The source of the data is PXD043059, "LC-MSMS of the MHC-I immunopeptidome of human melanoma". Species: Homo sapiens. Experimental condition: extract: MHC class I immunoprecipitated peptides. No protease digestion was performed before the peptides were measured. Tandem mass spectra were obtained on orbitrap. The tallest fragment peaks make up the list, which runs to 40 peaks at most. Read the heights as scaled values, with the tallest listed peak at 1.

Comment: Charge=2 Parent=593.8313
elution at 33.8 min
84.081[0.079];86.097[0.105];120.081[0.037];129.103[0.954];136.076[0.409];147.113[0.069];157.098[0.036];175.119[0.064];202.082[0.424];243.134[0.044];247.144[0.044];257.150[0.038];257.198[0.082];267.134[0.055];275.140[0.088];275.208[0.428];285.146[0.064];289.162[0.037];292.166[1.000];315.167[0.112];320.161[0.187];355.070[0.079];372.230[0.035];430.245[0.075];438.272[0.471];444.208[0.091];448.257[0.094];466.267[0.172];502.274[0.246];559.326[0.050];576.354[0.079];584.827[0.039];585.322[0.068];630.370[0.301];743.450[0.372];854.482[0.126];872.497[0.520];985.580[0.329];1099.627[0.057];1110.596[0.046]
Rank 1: SNIELKNVNR
Confidence in the match: 0.99
Formula: C49H87N17O17 | Precursor error: +1.2 ppm | Share of listed intensity explained: 39% | Taxon: Homo sapiens | Order not fixed by the main ion series: N7-V8
Labelled peaks: Imm-K-17 84.081, Imm-L/I 86.097, y_1 175.119, b_2 202.082, y_2 289.162, b_3 315.167, y_6^2+ 372.230, b_4 444.208, y_4 502.274, precursor-18^2+ 584.827, precursor-17^2+ 585.322, y_5 630.370, y_6 743.450, y_7-18 854.482, y_7 872.497, y_8 985.580, y_9 1099.627